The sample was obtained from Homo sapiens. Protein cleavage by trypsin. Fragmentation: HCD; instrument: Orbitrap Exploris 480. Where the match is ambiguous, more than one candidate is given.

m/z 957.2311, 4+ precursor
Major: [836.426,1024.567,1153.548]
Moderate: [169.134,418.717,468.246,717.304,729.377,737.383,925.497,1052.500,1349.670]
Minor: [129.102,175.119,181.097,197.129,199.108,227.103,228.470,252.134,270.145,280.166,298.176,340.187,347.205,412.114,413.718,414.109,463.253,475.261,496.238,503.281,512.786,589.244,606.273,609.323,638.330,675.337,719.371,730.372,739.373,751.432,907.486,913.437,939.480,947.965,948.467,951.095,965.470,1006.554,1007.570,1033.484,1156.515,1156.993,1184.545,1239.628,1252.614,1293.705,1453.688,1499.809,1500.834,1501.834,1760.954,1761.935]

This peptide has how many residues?
Residue count: 36.

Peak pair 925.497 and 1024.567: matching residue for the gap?
The spacing comes out at 99.070. That corresponds to valine (V), residue mass 99.068.

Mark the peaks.
y1	175.119
y3	347.205
y4	475.261
y5	638.330
y6	739.373
y7	836.426
y7^2+	418.717
y8	965.470
y9	1052.500
y10	1153.548
y11	1252.614
y12	1349.670
y12^2+	675.337
y19^2+	1033.484
b5	503.281
b7	729.377
b8^2+	413.718
b9	925.497
b9^2+	463.253
b10	1024.567
b10^2+	512.786
b13	1293.705
b17	1760.954
b9-H2O	907.486
b10-H2O	1006.554
int PV-CO	169.134
int TP-H2O	181.097
int PV	197.129
int TP	199.108
int PE	227.103
int PTA-H2O	252.134
int PTA	270.145
int VPT-H2O	280.166
int VPT	298.176
int PEL	340.187
int PELQ	468.246
int PTAPE	496.238
int PSTSTD	589.244
int PTAPEL	609.323

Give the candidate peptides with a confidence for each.
SSVKTPEPVVPTAPELQPSTSTDQPVTSEPTYQATR
Estimated confidence: 99%

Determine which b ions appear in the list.
b5, b7, b8, b9, b10, b13 and b17.